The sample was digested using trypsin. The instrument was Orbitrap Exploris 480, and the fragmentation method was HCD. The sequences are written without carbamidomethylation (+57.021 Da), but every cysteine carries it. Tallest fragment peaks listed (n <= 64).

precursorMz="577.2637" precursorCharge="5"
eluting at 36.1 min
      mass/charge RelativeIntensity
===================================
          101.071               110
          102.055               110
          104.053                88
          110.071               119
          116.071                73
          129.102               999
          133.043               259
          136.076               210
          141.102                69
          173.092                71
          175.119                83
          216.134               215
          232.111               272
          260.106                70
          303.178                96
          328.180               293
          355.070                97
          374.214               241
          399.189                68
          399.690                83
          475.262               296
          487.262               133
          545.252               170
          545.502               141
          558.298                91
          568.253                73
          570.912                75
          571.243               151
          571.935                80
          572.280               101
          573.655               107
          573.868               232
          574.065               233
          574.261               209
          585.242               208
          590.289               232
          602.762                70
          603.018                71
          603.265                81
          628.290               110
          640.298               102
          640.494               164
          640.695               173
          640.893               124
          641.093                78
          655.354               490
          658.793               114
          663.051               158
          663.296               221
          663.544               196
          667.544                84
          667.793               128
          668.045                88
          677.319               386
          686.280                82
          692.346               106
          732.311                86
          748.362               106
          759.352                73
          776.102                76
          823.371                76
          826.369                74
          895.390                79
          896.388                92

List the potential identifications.
SKEASNDHANDMAQKTKDYASDTAQR 0.99

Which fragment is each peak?
175.119 [y1 +R] | 303.178 [y2 +Q] | 374.214 [y3 +A] | 475.262 [y4 +T] | 590.289 [y5 +D] | 677.319 [y6 +S] | 748.362 [y7 +A] | 628.290 [y11^2] | 692.346 [y12^2 +K] | 216.134 [b2 +SK] | 173.092 [b3^2 +E] | 732.311 [b7] | 585.242 [b11^2] | 686.280 [b13^2 +MA] | 572.280 [y5-H2O] | 399.189 [b4-NH3] | 573.655 [precursor-H2O^5] | 101.071 [imm. Q] | 102.055 [imm. E] | 104.053 [imm. M] | 110.071 [imm. H] | 136.076 [imm. Y]

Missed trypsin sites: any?
Cleavage did not occur after K2, K15 and K17; the total is 3.

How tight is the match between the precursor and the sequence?
The deviation from the calculated m/z of 577.2652 is -2.6 ppm.